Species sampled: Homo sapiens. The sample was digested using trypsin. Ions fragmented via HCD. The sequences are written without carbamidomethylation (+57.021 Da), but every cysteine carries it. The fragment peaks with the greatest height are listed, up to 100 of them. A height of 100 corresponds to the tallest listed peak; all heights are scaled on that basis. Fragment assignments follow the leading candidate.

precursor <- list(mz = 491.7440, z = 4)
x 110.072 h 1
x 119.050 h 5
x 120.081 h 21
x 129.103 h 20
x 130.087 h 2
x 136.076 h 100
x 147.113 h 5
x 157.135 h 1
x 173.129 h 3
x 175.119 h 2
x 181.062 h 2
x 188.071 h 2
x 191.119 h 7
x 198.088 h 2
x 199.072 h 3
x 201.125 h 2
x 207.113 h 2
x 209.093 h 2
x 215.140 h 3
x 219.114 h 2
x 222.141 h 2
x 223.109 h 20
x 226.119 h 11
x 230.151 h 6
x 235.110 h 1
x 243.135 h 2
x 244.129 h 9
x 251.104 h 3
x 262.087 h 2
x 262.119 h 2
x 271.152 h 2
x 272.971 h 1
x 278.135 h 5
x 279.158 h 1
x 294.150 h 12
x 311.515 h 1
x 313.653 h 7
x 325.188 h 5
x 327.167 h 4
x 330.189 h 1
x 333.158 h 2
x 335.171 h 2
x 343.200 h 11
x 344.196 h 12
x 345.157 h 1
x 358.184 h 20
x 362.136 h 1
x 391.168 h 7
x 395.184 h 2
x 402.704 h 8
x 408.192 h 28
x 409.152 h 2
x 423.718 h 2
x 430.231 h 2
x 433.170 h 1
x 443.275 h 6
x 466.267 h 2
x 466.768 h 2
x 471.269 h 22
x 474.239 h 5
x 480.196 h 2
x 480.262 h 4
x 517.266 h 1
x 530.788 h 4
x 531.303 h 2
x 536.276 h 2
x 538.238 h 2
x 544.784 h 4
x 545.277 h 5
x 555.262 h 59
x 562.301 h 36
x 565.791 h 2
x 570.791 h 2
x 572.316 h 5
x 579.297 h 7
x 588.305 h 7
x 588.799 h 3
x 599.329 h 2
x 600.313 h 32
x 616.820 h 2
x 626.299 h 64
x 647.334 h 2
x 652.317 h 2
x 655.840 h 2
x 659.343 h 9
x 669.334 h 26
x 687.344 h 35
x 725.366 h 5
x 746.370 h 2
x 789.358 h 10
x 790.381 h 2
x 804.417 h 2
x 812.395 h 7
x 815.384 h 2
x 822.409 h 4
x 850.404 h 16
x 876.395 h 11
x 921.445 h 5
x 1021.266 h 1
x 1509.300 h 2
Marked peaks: y1 (147.113); y2 (294.150); y3 (408.192); y4 (555.262); y4++ (278.135); y5 (626.299); y5++ (313.653); y6 (789.358); y6++ (395.184); y7 (876.395); b2 (244.129); b3 (343.200); b4 (430.231); b5 (517.266); b8++ (423.718); b9++ (480.262); b10++ (544.784); b11++ (588.305); y1-H2O (129.103); y1-NH3 (130.087); y2-CH4SO (230.151); y3-CH4SO (344.196); y3-NH3 (391.168); y4-NH3 (538.238); y5-CH4SO (562.301); y6-CH4SO (725.366); y7-CH4SO (812.395); b2-H2O (226.119); b3-H2O (325.188); b10-NH3++ (536.276); b11-H2O++ (579.297); internal SL-CO (173.129); internal AF-CO (191.119); internal SL (201.125); internal YA-CO (207.113); internal LE-CO (215.140); internal AF (219.114); internal SY-CO (223.109); internal YA (235.110); internal LE (243.135); internal SY (251.104); internal NM[Oxidation] (262.087); internal FN (262.119); internal AFN (333.158); internal AFNM[Oxidation] (480.196); imm F (120.081); imm Y (136.076)
Putative IDs: {"DKVSSKNSLESYAFNM[Oxidation]K": "99%"}
Formula: C84H134N22O30S; Mass error: +5.7 ppm; Bonds covered: 13 of 16; Organism: Homo sapiens; Neutral mass: 1962.947 Da